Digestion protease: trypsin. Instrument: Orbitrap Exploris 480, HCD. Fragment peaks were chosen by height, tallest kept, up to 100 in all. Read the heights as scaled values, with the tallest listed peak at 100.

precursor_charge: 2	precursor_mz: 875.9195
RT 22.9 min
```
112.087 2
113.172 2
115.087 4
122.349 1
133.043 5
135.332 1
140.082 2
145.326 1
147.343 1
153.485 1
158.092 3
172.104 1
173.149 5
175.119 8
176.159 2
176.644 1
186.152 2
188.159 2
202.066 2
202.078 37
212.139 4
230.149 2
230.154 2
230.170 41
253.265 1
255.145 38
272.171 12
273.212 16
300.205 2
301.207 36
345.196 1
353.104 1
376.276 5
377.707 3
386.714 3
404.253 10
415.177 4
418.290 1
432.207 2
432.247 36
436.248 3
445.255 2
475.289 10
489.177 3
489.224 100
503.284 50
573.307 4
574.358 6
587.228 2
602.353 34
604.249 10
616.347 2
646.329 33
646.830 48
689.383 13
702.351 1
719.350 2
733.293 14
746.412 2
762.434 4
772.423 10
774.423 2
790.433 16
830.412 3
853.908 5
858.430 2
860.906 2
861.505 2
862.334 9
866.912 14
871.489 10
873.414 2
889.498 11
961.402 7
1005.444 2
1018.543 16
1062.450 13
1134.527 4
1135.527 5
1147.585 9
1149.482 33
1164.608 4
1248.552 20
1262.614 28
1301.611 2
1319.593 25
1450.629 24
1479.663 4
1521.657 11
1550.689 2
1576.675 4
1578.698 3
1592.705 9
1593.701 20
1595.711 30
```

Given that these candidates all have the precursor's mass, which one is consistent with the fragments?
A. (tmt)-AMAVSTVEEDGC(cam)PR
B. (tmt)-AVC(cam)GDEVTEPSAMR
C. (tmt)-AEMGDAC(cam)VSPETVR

A
A count of matched b and y ions gives 24 for A, 4 for B and 3 for C.

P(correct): 99%
Fragment ions: y1 175.119 | y2 272.171 | y3 432.207 | y4 489.224 | y5 604.249 | y6 733.293 | y7 862.334 | y8 961.402 | y9 1062.450 | y10 1149.482 | y11 1248.552 | y12 1319.593 | y13 1450.629 | b1 301.207 | b2 432.247 | b3 503.284 | b4 602.353 | b5 689.383 | b6 790.433 | b7 889.498 | b8 1018.543 | b9 1147.585 | b10 1262.614 | b12 1479.663 | y1-NH3 158.092 | y2-NH3 255.145 | y3-NH3 415.177 | y5-NH3 587.228 | b6-H2O 772.423 | b7-H2O 871.489 | a1 273.212 | a2 404.253 | a3 475.289 | a4 574.358 | a6 762.434 | a7 861.505 | precursor-H2O^2 866.912 | immonium R-NH3 112.087 | immonium C(cam) 133.043 | cleaved tag 230.170